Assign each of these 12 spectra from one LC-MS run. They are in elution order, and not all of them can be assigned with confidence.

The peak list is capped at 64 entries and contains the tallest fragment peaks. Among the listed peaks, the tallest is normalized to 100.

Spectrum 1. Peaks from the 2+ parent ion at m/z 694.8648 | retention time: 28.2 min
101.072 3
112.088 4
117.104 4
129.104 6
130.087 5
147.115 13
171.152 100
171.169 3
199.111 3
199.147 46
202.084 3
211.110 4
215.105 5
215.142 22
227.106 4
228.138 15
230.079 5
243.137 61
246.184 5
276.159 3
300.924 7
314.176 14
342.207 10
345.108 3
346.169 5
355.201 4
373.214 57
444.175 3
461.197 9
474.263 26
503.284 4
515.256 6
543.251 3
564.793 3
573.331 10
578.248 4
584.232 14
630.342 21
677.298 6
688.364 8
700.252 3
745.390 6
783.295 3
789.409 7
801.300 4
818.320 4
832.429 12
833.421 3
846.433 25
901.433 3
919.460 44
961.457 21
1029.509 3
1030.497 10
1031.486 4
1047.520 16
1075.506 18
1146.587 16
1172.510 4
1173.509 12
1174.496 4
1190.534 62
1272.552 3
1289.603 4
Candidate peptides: {"IEVQSSNQEQVK": "99%"}
Mass error: +14.9 ppm; Intensity explained: 30%; Protein's organism: Carnobacterium divergens
Peak annotations:
ion	m/z
y1	147.115
y2	246.184
y4	503.284
y6	745.390
y7	832.429
y8	919.460
y9	1047.520
y10	1146.587
b2	243.137
b3	342.207
y1-H2O	129.104
y1-NH3	130.087
y9-H2O	1029.509
y9-NH3	1030.497
y9-H2O(2+)	515.256
y10-H2O(2+)	564.793
a2	215.142
Imm-Q	101.072
Likely co-fragmented peptide: VVDNDGTDVTPEK (2+), giving b2 199.147, y2 276.159, b3 314.176, y3 373.214, y4 474.263, b5 543.251, y5 573.331, y6 688.364, y7 789.409, y8 846.433, y9 961.457, y10 1075.506, y11 1190.534, y12 1289.603

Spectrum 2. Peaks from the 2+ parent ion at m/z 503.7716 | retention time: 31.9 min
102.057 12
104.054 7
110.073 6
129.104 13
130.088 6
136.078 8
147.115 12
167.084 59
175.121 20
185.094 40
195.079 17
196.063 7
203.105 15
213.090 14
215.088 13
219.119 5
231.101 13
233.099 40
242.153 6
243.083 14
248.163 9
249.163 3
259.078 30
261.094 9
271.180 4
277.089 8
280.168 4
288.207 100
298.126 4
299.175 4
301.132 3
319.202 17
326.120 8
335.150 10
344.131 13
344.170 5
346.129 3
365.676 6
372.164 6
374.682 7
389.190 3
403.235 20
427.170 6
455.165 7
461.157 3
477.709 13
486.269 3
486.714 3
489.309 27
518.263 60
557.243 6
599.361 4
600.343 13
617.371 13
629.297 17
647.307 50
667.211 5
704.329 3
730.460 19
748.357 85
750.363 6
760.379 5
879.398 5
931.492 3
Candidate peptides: {"EM[+15.9949]IQGIATK": "99%"}
Mass error: +12.1 ppm; Intensity explained: 22%; Protein's organism: Carnobacterium divergens
Peak annotations:
ion	m/z
y1	147.115
y2	248.163
y3	319.202
y5	489.309
y6	617.371
y7	730.460
b2	277.089
y1-H2O	129.104
y1-NH3	130.088
y6-H2O	599.361
y6-NH3	600.343
b2-CH4SO	213.090
b2-H2O	259.078
b3-H2O	372.164
b5-H2O	557.243
a1	102.057
Imm-M	104.054

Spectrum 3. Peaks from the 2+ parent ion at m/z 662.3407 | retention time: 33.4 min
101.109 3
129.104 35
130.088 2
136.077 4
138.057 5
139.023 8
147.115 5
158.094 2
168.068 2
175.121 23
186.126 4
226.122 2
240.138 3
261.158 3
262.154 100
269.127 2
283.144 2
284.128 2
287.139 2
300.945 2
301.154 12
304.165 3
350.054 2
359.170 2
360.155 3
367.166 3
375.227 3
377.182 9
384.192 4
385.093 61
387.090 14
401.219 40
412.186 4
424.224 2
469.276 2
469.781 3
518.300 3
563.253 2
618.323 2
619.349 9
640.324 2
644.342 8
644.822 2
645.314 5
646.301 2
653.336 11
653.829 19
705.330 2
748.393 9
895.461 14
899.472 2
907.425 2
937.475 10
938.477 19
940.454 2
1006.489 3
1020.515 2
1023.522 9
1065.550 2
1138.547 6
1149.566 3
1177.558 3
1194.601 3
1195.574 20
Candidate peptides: {"KGDQFETTIER": "99%"}
Mass error: +15.3 ppm; Intensity explained: 31%
Peak annotations:
ion	m/z
y1	175.121
y2	304.165
y4	518.300
y5	619.349
y6	748.393
y7	895.461
y8	1023.522
y9	1138.547
y10	1195.574
b2	186.126
b3	301.154
b6	705.330
b8	907.425
b9	1020.515
b10	1149.566
y1-NH3	158.094
y2-NH3	287.139
y8-NH3	1006.489
y10-H2O	1177.558
b3-H2O	283.144
b3-NH3	284.128
b4-NH3	412.186
a1	101.109
parent-H2O(2+)	653.336
parent-NH3(2+)	653.829

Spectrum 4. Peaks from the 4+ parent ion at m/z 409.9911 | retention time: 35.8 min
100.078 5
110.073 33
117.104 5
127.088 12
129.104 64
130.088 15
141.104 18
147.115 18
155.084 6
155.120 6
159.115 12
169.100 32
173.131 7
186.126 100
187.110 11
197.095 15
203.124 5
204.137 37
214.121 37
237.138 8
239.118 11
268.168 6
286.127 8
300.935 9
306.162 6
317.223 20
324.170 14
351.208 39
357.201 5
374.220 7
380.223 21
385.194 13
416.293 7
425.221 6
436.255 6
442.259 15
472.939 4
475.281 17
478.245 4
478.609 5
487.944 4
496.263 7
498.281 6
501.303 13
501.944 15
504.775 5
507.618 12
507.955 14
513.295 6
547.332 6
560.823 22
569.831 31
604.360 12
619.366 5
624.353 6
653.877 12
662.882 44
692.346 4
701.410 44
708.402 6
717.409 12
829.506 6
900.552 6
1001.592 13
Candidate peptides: {"VNVSVHTAKPGMVIGK": "99%"}
Mass error: +13.6 ppm; Intensity explained: 81%
Peak annotations:
ion	m/z
y1	147.115
y2	204.137
y3	317.223
y3(2+)	159.115
y4	416.293
y5	547.332
y6	604.360
y7	701.410
y7(2+)	351.208
y8	829.506
y9	900.552
y10	1001.592
y10(2+)	501.303
y11(2+)	569.831
y11(3+)	380.223
y12(2+)	619.366
y13(2+)	662.882
y13(3+)	442.259
y14(3+)	475.281
y15(3+)	513.295
b2	214.121
b14(2+)	717.409
b14(3+)	478.609
y1-H2O	129.104
y1-NH3	130.088
y2-NH3	187.110
y11-H2O(2+)	560.823
y13-H2O(2+)	653.877
b2-NH3	197.095
b14-H2O(2+)	708.402
a2	186.126
internal PG-CO	127.088
internal PG	155.084
internal VH	237.138
internal HT	239.118
internal PGM	286.127
internal SVH-H2O	306.162
internal SVH	324.170
internal PGMV	385.194
internal SVHT	425.221
internal PGMVI	498.281
Imm-H	110.073

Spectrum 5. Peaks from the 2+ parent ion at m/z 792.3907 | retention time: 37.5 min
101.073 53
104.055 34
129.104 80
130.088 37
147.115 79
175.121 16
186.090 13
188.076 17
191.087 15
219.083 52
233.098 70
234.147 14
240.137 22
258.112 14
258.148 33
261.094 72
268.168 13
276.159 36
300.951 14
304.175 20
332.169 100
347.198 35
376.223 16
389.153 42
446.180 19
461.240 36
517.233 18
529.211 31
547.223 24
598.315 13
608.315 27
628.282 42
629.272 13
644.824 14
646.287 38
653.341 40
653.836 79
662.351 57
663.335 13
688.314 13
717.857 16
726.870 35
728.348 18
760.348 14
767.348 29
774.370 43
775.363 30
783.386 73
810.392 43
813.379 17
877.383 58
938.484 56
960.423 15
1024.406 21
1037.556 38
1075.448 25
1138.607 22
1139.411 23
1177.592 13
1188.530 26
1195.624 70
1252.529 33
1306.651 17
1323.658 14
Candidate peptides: {"MEQGTVKWFNSEK": "99%"}
Mass error: +13.8 ppm; Intensity explained: 62%; Protein's organism: Carnobacterium maltaromaticum
Peak annotations:
ion	m/z
y1	147.115
y2	276.159
y6	810.392
y7	938.484
y8	1037.556
y9	1138.607
y10	1195.624
y10(2+)	598.315
y11(2+)	662.351
y12(2+)	726.870
b2	261.094
b3	389.153
b4	446.180
b5	547.223
b6	646.287
y1-H2O	129.104
y1-NH3	130.088
y2-H2O	258.148
y7-NH3(2+)	461.240
y11-NH3	1306.651
y11-H2O(2+)	653.341
y11-NH3(2+)	653.836
y12-H2O(2+)	717.857
b5-H2O	529.211
b6-H2O	628.282
b6-NH3	629.272
a2	233.098
parent-H2O(2+)	783.386
internal QG	186.090
internal EQ	258.112
Imm-Q	101.073
Imm-M	104.055

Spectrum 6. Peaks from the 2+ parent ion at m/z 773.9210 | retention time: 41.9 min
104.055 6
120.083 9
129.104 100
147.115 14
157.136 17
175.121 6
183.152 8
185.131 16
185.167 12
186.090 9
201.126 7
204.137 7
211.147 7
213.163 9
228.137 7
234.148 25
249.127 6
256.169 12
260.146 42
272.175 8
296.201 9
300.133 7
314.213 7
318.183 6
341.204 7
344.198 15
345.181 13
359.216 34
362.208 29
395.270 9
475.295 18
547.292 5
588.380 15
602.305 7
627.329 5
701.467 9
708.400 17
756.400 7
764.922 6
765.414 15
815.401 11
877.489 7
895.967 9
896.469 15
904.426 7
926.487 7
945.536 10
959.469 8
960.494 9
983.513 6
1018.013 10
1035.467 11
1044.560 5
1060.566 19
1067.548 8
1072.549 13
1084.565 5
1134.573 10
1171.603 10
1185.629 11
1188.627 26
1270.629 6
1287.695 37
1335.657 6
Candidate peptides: {"MKVQDEDILIQSK": "99%"}
Mass error: +13.1 ppm; Intensity explained: 62%; Protein's organism: Carnobacterium divergens
Peak annotations:
ion	m/z
y1	147.115
y2	234.148
y3	362.208
y4	475.295
y5	588.380
y6	701.467
y8	945.536
y9	1060.566
y10	1188.627
y11	1287.695
y12(2+)	708.400
b2	260.146
b3	359.216
b5	602.305
b8	959.469
b9	1072.549
b10	1185.629
y1-H2O	129.104
y3-H2O	344.198
y3-NH3	345.181
y10-NH3	1171.603
b3-H2O	341.204
a9	1044.560
parent-H2O(2+)	764.922
parent-NH3(2+)	765.414
internal VQ	228.137
Imm-M	104.055
Likely co-fragmented peptide: VITVVMNAGDGQTNK (2+), giving b2 213.163, b3 314.213, y5 547.292, y9 904.426, y10 1035.467

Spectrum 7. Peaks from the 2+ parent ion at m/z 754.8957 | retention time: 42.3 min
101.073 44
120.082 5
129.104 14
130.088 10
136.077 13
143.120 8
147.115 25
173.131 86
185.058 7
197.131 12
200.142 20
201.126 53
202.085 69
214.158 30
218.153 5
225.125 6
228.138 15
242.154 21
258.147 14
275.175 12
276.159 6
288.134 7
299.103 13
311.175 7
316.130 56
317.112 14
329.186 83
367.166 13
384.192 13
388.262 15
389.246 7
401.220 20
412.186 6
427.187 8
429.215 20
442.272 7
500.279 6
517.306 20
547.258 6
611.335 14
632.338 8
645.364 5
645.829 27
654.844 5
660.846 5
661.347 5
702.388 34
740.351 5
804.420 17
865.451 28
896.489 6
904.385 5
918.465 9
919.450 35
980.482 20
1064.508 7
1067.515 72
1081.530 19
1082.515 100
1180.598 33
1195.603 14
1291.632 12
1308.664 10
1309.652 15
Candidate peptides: {"TVQISDYGQELQK": "99%"}
Mass error: +16.6 ppm; Intensity explained: 56%; Protein's organism: Carnobacterium divergens
Peak annotations:
ion	m/z
y1	147.115
y2	275.175
y3	388.262
y4	517.306
y5	645.364
y6	702.388
y7	865.451
y8	980.482
y9	1067.515
y10	1180.598
y11	1308.664
b2	201.126
b3	329.186
b4	442.272
y1-H2O	129.104
y1-NH3	130.088
y2-NH3	258.147
y4-NH3	500.279
y11-NH3	1291.632
y11-H2O(2+)	645.829
b3-H2O	311.175
a2	173.131
internal VQ-CO	200.142
internal QI-CO	214.158
internal VQ	228.138
internal QI	242.154
Imm-Q	101.073
Imm-Y	136.077

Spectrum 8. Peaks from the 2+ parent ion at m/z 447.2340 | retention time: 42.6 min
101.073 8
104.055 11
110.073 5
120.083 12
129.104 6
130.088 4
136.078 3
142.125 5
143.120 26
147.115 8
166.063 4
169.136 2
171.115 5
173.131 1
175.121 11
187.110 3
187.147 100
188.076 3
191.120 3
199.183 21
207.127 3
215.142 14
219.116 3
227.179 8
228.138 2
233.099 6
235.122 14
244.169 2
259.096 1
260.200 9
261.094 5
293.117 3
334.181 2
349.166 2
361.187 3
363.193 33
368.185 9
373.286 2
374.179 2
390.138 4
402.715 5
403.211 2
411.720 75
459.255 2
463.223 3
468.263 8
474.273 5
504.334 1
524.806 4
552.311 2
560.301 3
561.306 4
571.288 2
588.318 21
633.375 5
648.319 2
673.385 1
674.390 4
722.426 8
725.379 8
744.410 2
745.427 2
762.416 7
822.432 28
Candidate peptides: {"MEEMILK": "90%"}
Mass error: +15.2 ppm; Intensity explained: 12%
Peak annotations:
ion	m/z
y1	147.115
y2	260.200
y3	373.286
y4	504.334
y5	633.375
y6	762.416
b2	261.094
b3	390.138
y1-H2O	129.104
y1-NH3	130.088
y6-H2O	744.410
a2	233.099
Imm-M	104.055

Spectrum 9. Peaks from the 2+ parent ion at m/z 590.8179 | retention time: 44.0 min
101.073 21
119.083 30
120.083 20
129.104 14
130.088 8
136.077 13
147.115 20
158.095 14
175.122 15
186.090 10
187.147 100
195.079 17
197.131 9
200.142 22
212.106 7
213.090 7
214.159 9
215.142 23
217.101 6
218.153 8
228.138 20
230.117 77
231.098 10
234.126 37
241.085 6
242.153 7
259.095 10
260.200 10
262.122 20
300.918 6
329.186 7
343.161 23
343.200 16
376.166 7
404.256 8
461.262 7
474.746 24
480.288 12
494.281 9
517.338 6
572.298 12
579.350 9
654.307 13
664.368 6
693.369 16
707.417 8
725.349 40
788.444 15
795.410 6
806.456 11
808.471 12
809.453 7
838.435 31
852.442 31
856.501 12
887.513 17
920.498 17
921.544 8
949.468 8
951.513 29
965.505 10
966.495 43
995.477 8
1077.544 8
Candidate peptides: {"TQVGMM[+15.9949]LGLSK": "80%", "TQVGM[+15.9949]MLGLSK": "15%"}
Localization is not certain.
Peak annotations, taking the likeliest candidate:
ion	m/z
y1	147.115
y4	404.256
y5	517.338
y8	852.442
y9	951.513
b2	230.117
b3	329.186
y1-H2O	129.104
y1-NH3	130.088
y8-CH4SO	788.444
y9-CH4SO	887.513
b2-H2O	212.106
b2-NH3	213.090
Imm-Q	101.073
Likely co-fragmented peptide: TIQIAC[+57.0215]YGVR (2+), giving y1 175.122, b2 215.142, b3 343.200, y4 494.281, y5 654.307, y6 725.349, y7 838.435, y8 966.495

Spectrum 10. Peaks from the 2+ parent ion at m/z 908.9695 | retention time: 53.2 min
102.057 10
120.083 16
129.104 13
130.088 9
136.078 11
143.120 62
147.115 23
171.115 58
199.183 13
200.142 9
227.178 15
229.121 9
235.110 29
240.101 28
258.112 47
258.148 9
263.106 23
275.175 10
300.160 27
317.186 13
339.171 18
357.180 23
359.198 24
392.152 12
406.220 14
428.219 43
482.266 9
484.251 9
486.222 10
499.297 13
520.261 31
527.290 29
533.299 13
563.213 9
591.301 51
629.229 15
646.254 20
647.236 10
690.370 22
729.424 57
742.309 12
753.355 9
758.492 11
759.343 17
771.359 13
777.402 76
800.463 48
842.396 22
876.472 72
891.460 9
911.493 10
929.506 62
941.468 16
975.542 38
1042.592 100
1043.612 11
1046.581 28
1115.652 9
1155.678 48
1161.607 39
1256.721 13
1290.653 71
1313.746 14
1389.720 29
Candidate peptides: {"AVEQVEDAVVSVANMQK": "99%"}
Mass error: +11.4 ppm; Intensity explained: 59%
Peak annotations:
ion	m/z
y1	147.115
y2	275.175
y3	406.220
y4	520.261
y5	591.301
y6	690.370
y7	777.402
y8	876.472
y9	975.542
y10	1046.581
y11	1161.607
y12	1290.653
y13	1389.720
b2	171.115
b3	300.160
b4	428.219
b5	527.290
b7	771.359
b8	842.396
b9	941.468
y1-H2O	129.104
y1-NH3	130.088
y2-NH3	258.148
b7-H2O	753.355
a2	143.120
a5	499.297
internal VE	229.121
internal EQ-H2O	240.101
internal EQ	258.112
internal VEQ-H2O	339.171
internal VEQ	357.180
internal EQVE	486.222
Imm-E	102.057

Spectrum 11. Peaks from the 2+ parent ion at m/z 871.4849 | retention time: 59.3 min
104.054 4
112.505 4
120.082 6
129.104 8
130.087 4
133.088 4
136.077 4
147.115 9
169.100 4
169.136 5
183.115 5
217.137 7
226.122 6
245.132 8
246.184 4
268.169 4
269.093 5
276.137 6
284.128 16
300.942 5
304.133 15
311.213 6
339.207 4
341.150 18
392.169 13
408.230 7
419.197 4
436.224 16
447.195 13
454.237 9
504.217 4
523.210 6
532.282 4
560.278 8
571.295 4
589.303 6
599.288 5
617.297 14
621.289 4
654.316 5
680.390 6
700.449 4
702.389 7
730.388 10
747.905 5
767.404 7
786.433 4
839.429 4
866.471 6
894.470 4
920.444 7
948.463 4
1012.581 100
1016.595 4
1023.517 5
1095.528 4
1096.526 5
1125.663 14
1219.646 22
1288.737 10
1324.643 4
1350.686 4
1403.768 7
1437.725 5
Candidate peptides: {"IGPADYIPALNEELVK": "99%"}
Mass error: +14.6 ppm; Intensity explained: 59%
Peak annotations:
ion	m/z
y1	147.115
y2	246.184
y9	1012.581
y10	1125.663
y11	1288.737
y12	1403.768
y12(2+)	702.389
y14(2+)	786.433
b3	268.169
b4	339.207
b5	454.237
b6	617.297
b7	730.388
y1-H2O	129.104
y1-NH3	130.087
b5-H2O	436.224
b6-H2O	599.288
a4	311.213
a6	589.303
internal PA	169.100
internal GPA	226.122
internal PAD	284.128
internal GPAD	341.150
internal PADY	447.195
internal PADYI	560.278
internal PALNEE	654.316
Imm-Y	136.077

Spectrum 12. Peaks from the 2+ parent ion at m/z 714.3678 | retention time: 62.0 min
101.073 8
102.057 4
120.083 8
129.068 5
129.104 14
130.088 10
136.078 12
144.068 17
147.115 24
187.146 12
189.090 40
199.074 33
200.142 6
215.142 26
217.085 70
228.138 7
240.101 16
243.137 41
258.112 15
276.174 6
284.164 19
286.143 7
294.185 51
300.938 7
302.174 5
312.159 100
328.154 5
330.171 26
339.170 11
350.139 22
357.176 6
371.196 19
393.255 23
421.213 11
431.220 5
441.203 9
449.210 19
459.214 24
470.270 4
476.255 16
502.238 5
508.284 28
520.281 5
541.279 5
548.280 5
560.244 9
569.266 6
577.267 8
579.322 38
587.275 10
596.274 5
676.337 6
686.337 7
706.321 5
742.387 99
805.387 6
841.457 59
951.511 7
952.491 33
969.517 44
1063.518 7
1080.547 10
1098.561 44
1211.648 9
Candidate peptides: {"DTLEQVYADVFK": "99%"}
Mass error: +16.1 ppm; Intensity explained: 88%
Peak annotations:
ion	m/z
y1	147.115
y2	294.185
y3	393.255
y4	508.284
y5	579.322
y6	742.387
y7	841.457
y8	969.517
y9	1098.561
y10	1211.648
b2	217.085
b3	330.171
b4	459.214
b5	587.275
y1-H2O	129.104
y1-NH3	130.088
y2-H2O	276.174
y8-H2O	951.511
y8-NH3	952.491
y8-H2O(2+)	476.255
y9-H2O	1080.547
b2-H2O	199.074
b3-H2O	312.159
b4-H2O	441.203
b5-H2O	569.266
a2	189.090
a3	302.174
a4	431.220
internal TL-CO	187.146
internal QV-CO	200.142
internal TL	215.142
internal QV	228.138
internal EQ-H2O	240.101
internal LE	243.137
internal EQ	258.112
internal ADV	286.143
internal YAD	350.139
internal LEQ	371.196
internal VYAD	449.210
internal LEQV	470.270
Imm-Q	101.073
Imm-E	102.057
Imm-F	120.083
Imm-Y	136.078

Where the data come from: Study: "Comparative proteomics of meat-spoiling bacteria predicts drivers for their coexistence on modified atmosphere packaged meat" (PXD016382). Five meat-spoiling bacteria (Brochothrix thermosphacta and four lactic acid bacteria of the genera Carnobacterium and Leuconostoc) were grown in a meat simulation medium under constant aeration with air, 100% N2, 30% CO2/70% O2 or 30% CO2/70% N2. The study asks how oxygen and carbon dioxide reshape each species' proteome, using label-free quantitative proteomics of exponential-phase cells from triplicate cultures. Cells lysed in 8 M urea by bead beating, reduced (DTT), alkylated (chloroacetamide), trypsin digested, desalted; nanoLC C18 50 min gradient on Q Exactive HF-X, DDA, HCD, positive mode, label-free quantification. Protease: trypsin. Peptides were fragmented with HCD and the spectra were recorded on Q Exactive HF-X.